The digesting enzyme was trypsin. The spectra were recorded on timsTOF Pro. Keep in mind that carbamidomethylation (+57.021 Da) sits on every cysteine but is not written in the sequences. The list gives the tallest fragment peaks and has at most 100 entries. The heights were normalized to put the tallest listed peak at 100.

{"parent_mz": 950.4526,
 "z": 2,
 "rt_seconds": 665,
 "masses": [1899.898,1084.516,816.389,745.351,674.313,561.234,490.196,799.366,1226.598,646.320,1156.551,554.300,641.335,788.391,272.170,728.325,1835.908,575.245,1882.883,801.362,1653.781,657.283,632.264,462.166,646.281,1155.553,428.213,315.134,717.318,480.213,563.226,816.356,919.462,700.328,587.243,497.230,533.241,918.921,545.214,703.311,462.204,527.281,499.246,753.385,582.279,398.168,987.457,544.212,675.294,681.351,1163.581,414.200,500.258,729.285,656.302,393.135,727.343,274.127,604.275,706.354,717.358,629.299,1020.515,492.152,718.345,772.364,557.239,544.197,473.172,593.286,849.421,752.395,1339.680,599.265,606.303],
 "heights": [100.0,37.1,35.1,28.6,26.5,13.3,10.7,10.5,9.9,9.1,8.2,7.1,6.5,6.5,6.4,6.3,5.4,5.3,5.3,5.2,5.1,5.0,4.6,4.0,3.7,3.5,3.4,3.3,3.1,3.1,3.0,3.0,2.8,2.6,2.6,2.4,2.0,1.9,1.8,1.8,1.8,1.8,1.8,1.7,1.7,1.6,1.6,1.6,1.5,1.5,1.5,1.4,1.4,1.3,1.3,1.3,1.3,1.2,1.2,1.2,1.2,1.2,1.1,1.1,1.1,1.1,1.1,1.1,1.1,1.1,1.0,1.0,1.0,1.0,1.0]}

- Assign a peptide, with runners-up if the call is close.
  VM[+15.9949]NEAIAAPAQM[+15.9949]SPNAPR, confident

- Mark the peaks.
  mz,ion
272.170,y2
428.213,internal NEAI
462.166,internal M[+15.9949]NEA
473.172,b4-NH3
490.196,b4
497.230,b5-CH4SO
533.241,a5
544.212,b5-NH3
554.300,y5
561.234,b5
641.335,y6
646.320,a6
656.302,b6-H2O
657.283,b6-NH3
674.313,b6
681.351,b7-CH4SO
717.358,a7
727.343,b7-H2O
728.325,b7-NH3
745.351,b7
752.395,b8-CH4SO
788.391,a8
799.366,b8-NH3
816.389,b8
987.457,y9
1020.515,y10-CH4SO
1084.516,y10
1155.553,y11
1226.598,y12
1339.680,y13
1653.781,y16
1899.898,p

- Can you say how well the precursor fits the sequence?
  Calc. m/z 950.4562, error -3.8 ppm.